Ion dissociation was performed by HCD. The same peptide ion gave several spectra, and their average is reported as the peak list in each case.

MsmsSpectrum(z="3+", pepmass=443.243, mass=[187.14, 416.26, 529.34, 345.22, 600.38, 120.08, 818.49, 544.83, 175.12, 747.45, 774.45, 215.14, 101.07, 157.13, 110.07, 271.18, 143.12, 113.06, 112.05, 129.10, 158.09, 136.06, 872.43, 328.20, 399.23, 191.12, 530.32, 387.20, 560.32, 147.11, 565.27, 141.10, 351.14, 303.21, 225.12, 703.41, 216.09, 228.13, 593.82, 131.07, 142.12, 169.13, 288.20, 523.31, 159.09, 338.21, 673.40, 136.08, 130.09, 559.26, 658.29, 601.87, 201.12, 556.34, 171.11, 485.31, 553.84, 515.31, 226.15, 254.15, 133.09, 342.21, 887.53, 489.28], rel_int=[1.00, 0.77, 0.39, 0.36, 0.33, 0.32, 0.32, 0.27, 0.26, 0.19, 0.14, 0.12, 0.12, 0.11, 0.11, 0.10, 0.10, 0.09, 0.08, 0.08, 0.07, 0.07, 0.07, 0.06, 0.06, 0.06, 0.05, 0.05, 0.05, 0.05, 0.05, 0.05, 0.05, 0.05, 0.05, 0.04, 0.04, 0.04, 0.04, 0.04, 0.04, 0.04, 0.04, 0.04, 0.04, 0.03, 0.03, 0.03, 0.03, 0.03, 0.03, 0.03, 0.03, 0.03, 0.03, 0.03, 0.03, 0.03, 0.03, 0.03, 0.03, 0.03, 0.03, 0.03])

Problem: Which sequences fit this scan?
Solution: TLS(+79.97)KAFALAGLR
Estimated confidence: 0.85
Could also be: T(+79.97)LSKAFALAGLR (confidence 0.10)
Positional isomers that this scan does not fully resolve.

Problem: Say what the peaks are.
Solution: immonium F 120.08; internal-GL-CO 143.12; y1-NH3 158.09; internal-GL 171.11; y1 175.12; a2 187.14; b2 215.14; y2-NH3 271.18; y2 288.20; y3-NH3 328.20; y3 345.22; y4-NH3 399.23; y4 416.26; y5 529.34; y6 600.38; y7 747.45; y8 818.49